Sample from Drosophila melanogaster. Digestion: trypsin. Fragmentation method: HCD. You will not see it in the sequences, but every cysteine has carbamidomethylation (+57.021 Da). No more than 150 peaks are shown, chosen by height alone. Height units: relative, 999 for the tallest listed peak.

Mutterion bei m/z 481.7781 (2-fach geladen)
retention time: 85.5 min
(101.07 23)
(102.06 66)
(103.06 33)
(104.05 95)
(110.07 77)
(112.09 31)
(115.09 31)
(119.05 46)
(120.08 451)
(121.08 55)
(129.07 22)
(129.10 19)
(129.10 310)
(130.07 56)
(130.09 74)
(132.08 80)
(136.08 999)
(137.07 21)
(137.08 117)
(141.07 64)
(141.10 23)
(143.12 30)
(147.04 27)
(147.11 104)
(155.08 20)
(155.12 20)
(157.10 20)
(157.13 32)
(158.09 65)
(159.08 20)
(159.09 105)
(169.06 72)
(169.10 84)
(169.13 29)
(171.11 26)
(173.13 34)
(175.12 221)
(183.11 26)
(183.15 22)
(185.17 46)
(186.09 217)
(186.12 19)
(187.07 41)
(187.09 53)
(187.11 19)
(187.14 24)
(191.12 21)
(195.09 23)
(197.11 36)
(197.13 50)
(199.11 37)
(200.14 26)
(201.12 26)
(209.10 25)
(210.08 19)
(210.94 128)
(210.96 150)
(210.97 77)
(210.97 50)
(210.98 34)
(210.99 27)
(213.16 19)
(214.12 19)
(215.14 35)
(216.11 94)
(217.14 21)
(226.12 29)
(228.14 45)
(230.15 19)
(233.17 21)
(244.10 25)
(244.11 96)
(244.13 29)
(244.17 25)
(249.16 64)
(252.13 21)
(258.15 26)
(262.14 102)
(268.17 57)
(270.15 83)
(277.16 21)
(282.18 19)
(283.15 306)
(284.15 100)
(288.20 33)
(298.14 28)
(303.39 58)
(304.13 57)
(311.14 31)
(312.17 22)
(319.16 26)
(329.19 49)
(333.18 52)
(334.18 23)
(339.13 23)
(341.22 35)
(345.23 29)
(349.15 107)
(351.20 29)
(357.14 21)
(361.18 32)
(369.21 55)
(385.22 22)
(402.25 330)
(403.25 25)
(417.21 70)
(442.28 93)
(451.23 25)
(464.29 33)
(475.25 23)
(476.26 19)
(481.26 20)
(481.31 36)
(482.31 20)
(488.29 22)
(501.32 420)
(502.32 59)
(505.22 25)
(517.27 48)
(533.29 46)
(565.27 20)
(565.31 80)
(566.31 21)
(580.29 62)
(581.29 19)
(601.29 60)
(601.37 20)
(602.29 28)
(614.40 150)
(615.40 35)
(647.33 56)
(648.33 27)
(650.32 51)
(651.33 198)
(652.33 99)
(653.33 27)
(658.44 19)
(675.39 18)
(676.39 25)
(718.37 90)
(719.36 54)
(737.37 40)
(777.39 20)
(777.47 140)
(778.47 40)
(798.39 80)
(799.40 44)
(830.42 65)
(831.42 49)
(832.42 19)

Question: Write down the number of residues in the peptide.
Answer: It has 9 residues.

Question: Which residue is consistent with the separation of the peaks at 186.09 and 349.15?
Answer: Delta = 163.06; match: tyrosine (Y) (residue mass 163.06).

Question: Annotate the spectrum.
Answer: 175.12 = y1, 288.20 = y2, 345.23 = y3, 402.25 = y4, 501.32 = y5, 614.40 = y6, 777.47 = y7, 186.09 = b2, 349.15 = b3, 385.22 = y4-NH3, 169.06 = b2-NH3, 158.09 = a2, 214.12 = internal-VGG, 228.14 = internal-GGL, 112.09 = imm R-NH3, 136.08 = imm Y, 137.08 = imm Y isotope, 403.25 = y4 isotope, 502.32 = y5 isotope, 615.40 = y6 isotope, 778.47 = y7 isotope

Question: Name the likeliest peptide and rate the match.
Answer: ANYIVGGLR
Certainty: very strong
Runners-up: none close

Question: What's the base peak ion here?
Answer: Ion: imm Y. m/z: 136.08. Corresponds to the immonium ion of tyrosine.

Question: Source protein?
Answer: aldehyde dehydrogenase (NAD(+)) (Q4QPQ0), residues 502 to 510 (not unique: other genes encoding it, 1).